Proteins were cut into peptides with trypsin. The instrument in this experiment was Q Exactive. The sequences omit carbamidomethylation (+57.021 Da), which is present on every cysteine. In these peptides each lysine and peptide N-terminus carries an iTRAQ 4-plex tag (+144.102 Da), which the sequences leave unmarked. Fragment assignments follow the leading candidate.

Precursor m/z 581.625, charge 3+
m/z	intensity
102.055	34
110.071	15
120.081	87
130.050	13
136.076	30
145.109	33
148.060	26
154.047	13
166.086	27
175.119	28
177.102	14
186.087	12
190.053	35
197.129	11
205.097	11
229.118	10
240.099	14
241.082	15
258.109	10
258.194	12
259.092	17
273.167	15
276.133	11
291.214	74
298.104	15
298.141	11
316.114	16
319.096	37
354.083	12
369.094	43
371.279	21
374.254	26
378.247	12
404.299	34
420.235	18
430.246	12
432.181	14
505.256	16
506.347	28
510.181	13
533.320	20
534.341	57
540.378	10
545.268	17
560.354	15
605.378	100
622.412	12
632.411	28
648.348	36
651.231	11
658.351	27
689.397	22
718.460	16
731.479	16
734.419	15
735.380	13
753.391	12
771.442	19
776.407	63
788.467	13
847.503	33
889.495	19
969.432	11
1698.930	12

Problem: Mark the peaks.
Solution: [(148.060, "y1"), (258.194, "b1"), (371.279, "b2"), (534.341, "b3"), (605.378, "b4"), (718.460, "b5"), (847.503, "b6"), (130.050, "y1-H2O"), (258.109, "y2-H2O"), (259.092, "y2-NH3"), (316.114, "y3-NH3"), (506.347, "a3"), (102.055, "immonium E"), (120.081, "immonium F"), (136.076, "immonium Y"), (145.109, "tag ion")]

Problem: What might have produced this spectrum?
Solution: LLYAIEETEGFGQE
ID confidence: secure
Next best: nothing close

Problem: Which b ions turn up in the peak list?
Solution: b1, b2, b3, b4, b5 and b6.

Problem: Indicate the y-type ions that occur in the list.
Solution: y1.

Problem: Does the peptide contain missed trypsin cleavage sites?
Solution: None were missed.

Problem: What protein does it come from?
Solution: NEDD4-like E3 ubiquitin-protein ligase WWP2 (Wwp2, Q9DBH0), residues 857 to 870.